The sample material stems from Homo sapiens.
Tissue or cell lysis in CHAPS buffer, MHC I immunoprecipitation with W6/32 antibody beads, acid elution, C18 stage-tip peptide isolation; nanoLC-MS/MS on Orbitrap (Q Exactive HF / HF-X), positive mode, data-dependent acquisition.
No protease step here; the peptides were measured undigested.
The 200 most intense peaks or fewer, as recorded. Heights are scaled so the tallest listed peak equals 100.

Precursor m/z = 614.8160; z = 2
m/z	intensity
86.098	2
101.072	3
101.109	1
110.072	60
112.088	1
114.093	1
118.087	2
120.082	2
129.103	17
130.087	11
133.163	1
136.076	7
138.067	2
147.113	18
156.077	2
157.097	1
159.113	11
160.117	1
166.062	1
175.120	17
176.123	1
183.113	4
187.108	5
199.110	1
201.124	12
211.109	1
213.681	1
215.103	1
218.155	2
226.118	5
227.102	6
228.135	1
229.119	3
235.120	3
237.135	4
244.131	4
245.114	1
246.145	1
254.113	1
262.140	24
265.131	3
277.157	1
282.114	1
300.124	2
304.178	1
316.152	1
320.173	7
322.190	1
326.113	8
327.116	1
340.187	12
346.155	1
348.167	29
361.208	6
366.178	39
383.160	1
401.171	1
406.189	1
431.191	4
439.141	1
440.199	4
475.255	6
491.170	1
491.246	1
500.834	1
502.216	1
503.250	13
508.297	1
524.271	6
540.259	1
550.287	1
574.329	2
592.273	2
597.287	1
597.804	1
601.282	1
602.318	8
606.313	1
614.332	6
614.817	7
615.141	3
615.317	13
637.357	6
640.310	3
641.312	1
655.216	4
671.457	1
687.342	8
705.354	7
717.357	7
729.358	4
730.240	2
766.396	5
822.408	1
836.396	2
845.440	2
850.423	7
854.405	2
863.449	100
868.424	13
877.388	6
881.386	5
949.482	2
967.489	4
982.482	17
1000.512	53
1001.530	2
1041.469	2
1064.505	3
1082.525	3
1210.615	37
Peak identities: {"147.113": "y1+ +K", "262.140": "y2+ +D", "361.208": "y3+ +V", "524.271": "y4+ +Y", "637.357": "y5+ +L", "766.396": "y6+ +E", "863.449": "y7+ +P", "1000.512": "y8+ +H", "550.287": "y9++ +V", "229.119": "b2+ +EV", "366.178": "b3+ +H", "592.273": "b5+ +PE", "705.354": "b6+ +L", "868.424": "b7+ +Y", "967.489": "b8+ +V", "1082.525": "b9+ +D", "129.103": "y1-H2O+", "130.087": "y1-NH3+", "244.131": "y2-H2O+", "245.114": "y2-NH3+", "845.440": "y7-H2O+", "211.109": "b2-H2O+", "348.167": "b3-H2O+", "687.342": "b6-H2O+", "949.482": "b8-H2O+", "1064.505": "b9-H2O+", "201.124": "a2+", "614.817": "p++", "187.108": "internal VD-CO", "199.110": "internal PE-CO", "215.103": "internal VD", "227.102": "internal PE", "235.120": "internal HP", "237.135": "internal VH", "277.157": "internal LY", "340.187": "internal PEL", "503.250": "internal PELY", "602.318": "internal PELYV", "86.098": "imm. L/I", "101.109": "imm. K", "110.072": "imm. H", "136.076": "imm. Y"}
Top candidate: EVHPELYVDK
Confidence in the match: near certain, 99%
Mods: none; Calculated monoisotopic mass: 1227.6136 Da; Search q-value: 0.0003; Order not fixed by the main ion series: none